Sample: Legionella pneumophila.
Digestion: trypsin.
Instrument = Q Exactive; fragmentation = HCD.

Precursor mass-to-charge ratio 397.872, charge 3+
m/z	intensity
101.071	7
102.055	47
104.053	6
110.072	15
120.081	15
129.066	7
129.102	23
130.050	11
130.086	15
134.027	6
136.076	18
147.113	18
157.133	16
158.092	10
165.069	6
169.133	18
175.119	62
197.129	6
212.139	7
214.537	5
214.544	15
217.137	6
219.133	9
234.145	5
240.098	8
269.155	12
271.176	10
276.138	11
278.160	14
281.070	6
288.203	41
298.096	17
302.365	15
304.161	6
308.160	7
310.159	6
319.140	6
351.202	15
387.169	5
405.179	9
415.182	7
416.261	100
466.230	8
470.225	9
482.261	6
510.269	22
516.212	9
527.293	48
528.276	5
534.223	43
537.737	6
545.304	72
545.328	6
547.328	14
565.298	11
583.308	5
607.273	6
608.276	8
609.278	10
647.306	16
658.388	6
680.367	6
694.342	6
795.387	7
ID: M(+15.99)KEELEQIR - 0.99
Formula: C49H86N14O18S | Calculated monoisotopic mass: 1190.5965 Da | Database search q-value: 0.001 | Observed mass: 1190.594 Da
Annotation: 175.119 y1 +R; 288.203 y2 +I; 416.261 y3 +Q; 545.304 y4 +E; 658.388 y5 +L; 276.138 b2 +M(+15.99)K; 405.179 b3 +E; 534.223 b4 +E; 647.306 b5 +L; 158.092 y1-17; 271.176 y2-17; 527.293 y4-18; 528.276 y4-17; 212.139 b2-64; 387.169 b3-18; 470.225 b4-64; 516.212 b4-18; 583.308 b5-64; 101.071 Q immonium; 102.055 E immonium; 104.053 M immonium